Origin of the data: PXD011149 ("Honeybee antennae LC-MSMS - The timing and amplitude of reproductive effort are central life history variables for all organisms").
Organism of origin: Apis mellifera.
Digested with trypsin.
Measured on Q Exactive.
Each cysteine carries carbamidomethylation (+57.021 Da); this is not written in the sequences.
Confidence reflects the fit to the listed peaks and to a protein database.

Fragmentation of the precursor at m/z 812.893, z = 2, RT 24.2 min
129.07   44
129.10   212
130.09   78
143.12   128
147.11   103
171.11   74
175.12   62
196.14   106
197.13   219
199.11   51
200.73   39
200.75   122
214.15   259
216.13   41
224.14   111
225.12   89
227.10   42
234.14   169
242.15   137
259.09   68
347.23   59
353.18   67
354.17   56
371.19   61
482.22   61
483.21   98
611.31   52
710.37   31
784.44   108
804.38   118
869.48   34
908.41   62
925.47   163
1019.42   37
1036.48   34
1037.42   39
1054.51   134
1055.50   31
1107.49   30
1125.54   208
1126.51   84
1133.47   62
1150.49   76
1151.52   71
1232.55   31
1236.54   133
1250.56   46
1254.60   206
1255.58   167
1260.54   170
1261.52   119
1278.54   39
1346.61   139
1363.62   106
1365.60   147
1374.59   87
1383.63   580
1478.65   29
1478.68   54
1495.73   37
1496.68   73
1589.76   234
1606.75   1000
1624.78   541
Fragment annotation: none
Possible peptides: no reliable match